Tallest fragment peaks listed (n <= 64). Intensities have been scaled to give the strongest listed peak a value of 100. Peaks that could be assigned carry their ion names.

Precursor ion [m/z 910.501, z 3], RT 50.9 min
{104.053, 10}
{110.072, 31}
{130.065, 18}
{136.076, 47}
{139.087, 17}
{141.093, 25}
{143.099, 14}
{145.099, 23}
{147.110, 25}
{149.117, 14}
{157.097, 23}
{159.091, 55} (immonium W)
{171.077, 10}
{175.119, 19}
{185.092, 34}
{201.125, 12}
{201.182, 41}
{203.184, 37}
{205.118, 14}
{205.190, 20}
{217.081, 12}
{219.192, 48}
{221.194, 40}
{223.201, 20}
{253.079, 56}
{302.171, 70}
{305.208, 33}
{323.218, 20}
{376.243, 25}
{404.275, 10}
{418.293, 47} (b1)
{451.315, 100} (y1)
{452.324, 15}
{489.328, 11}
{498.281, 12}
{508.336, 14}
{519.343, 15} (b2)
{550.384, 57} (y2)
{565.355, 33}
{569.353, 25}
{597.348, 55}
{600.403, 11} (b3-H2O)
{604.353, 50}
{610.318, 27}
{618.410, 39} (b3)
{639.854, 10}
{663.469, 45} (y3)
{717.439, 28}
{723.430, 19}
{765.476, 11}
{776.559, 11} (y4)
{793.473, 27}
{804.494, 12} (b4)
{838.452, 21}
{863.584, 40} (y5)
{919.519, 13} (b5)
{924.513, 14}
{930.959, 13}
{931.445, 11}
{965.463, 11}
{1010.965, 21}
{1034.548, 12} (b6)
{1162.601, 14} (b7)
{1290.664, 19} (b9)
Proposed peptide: [iTRAQ8plex]-LTVWDDQGASSSDTVSIIVK[iTRAQ8plex], high, 99%
Mods: an iTRAQ 8-plex tag on the N-terminus and an iTRAQ 8-plex tag on K20 | Formula: C106[13C]14H197N29[15N]2O40 | Calculated mass: 2728.4744 Da | Source protein: Dyslexia-associated protein KIAA0319-like protein (C7M84_008916, A0A423T8B8) | Location: 816-835 | Taxon: Penaeus vannamei | Residues whose order the peaks leave open: G8-A9, S10-V15

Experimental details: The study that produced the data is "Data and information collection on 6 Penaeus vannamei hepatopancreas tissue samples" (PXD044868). The sample comes from Penaeus vannamei. Sample conditions: material: hepatopancreas; treatment: white spot syndrome virus infection; time: 12 h post infection. Digestion protease: trypsin. Recorded on Q Exactive HF.